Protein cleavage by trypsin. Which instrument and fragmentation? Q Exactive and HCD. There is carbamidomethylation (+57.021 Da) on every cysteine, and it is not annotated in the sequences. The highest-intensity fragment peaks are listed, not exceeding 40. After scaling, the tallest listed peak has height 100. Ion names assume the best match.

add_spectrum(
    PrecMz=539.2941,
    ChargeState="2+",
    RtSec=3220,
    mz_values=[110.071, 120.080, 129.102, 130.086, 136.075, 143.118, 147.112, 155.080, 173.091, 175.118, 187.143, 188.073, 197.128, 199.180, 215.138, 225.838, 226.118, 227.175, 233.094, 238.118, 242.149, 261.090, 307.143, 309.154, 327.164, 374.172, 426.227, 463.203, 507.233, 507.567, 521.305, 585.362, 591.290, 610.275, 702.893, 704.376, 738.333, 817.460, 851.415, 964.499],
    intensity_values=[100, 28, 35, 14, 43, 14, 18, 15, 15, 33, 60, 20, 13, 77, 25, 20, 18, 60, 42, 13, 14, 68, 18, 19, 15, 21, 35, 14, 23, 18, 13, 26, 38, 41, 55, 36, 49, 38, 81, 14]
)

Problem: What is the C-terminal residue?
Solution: R = arginine.

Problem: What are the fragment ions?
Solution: y1 +R at 175.118, y3 +QC at 463.203, y4 +F at 610.275, y5 +Q at 738.333, y6 +L at 851.415, y7 +L at 964.499, b2 +IL at 227.175, a2 at 199.180, immonium F at 120.080

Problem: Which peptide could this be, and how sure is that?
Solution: ILLQFQCR
P(correct): 99%

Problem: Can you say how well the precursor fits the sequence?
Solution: We calculate m/z 539.2973, so the error is -6.0 ppm.

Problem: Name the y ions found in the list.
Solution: y1, y3, y4, y5, y6 and y7.

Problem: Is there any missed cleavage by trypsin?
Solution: None were missed.

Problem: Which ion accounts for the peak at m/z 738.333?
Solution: m/z 738.333 = y5; the last 5 residues (QFQCR), charge 1+.